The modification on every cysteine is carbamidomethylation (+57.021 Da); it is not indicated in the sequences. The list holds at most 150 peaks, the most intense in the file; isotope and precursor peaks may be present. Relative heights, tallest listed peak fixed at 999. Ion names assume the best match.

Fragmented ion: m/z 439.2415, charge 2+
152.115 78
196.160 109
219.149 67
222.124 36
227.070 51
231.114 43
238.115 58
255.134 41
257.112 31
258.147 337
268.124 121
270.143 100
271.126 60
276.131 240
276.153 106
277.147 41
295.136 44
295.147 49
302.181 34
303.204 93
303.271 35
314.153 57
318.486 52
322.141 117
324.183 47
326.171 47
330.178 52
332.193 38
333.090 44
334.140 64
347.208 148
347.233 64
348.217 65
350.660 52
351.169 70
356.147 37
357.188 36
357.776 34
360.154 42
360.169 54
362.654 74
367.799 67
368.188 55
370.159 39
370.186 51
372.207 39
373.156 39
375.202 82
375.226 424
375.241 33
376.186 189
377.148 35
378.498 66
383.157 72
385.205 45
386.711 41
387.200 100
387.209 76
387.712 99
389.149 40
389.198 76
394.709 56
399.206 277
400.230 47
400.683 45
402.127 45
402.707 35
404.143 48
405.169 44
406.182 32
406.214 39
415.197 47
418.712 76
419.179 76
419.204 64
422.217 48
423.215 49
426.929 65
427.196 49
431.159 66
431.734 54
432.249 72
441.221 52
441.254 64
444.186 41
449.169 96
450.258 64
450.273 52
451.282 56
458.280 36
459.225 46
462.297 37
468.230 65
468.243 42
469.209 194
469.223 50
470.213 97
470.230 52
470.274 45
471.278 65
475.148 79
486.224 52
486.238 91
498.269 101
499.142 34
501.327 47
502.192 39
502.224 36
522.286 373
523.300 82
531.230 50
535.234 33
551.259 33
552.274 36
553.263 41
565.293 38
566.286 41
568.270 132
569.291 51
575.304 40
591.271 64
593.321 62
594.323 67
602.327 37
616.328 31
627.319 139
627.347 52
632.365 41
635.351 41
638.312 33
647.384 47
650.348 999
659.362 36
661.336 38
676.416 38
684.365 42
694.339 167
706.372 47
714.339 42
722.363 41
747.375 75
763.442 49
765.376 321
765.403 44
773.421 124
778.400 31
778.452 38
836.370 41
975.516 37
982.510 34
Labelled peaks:
y2 +EK	276.153
y3 +V	375.226
y4 +F	522.286
y5 +A	593.321
y6 +G	650.348
y7 +I	763.442
b6	602.327
y2-H2O	258.147
y5-H2O	575.304
b3-NH3	268.124
b5-NH3	486.238
b7-NH3	714.339
internal-GAF	276.131
internal-GAFV	375.202
internal-FVE	376.186
Top hit: NIGAFVEK
Conf.: firm
Calculated monoisotopic mass: 876.4705 Da
Share of listed intensity explained: 28%
Protein match: Uncharacterized protein C1442.05c (SPCC1442.05c, O94578)
Species: Schizosaccharomyces pombe
Measured neutral mass: 876.468 Da
Order not fixed by the main ion series: E7-K8

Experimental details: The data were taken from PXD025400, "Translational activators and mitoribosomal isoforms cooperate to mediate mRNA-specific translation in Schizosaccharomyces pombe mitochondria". Derived from Schizosaccharomyces pombe 927. Anti-cMyc immunoprecipitation from mitochondria (Mg2+), short SDS-PAGE migration, Coomassie staining, in-gel trypsin digestion; nanoElute C18 Aurora column 100 min gradient, timsTOF Pro PASEF DDA, m/z 100-1700. The digestion used trypsin. Mass spectrometer used: timsTOF Pro.